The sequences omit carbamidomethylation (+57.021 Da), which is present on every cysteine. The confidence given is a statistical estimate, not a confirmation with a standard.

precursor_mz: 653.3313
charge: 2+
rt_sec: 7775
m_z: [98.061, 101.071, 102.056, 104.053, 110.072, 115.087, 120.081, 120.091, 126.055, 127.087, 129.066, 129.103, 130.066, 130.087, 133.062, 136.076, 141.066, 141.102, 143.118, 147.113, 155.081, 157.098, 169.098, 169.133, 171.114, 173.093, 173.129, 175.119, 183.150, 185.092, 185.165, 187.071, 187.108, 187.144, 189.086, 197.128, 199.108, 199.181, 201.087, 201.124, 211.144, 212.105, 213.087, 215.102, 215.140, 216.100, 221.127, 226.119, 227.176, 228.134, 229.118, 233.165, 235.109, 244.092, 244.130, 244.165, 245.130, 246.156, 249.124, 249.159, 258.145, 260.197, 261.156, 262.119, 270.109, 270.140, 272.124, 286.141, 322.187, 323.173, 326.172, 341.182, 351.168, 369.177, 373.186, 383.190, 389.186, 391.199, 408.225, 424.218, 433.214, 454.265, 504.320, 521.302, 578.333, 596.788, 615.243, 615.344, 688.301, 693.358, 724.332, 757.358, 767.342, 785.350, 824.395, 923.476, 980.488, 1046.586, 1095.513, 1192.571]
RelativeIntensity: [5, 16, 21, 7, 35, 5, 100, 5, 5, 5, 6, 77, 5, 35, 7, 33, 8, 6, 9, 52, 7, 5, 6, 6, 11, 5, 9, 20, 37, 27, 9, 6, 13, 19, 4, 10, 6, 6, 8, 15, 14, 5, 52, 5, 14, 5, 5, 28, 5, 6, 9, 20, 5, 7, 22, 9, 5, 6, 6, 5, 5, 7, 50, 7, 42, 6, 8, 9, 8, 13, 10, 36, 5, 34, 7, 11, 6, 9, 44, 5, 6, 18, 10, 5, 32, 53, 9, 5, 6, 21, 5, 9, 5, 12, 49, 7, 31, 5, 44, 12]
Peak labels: 147.113 y1 | 261.156 y2 | 408.225 y3 | 578.333 y5 | 693.358 y6 | 824.395 y7 | 980.488 y9 | 1095.513 y10 | 1192.571 y11 | 596.788 y11^2+ | 211.144 b2 | 326.172 b3 | 383.190 b4 | 785.350 b8 | 129.103 y1-18 | 130.087 y1-17 | 244.130 y2-17 | 391.199 y3-17 | 767.342 b8-18 | 183.150 a2 | 757.358 a8 | 143.118 int. GI-28 | 157.098 int. GV | 171.114 int. GI | 185.092 int. PD-28 | 213.087 int. PD | 262.119 int. FN | 270.109 int. PDG | 272.124 int. DGV | 286.141 int. DGI | 369.177 int. PDGV | 615.243 int. PDGVMD | 104.053 immonium M | 120.081 immonium F
Shortlist: {"LPDGVMDGIFNK": "99%"}
PTMs: none
Chemical formula: C58H92N14O18S
Calculated monoisotopic mass: 1304.6435 Da
Mass error: +3.5 ppm
Share of listed intensity explained: 60%
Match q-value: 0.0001
Protein: Coronin-7 (pod-1, K8ESK9)
Location: 661-672
Protein's organism: Caenorhabditis elegans

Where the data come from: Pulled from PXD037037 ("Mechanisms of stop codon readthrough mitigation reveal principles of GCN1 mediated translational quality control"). Species listed for the study: Caenorhabditis elegans and Homo sapiens. The proteins underwent trypsin digestion. Instrument used: Q Exactive HF. Fragmentation used: HCD.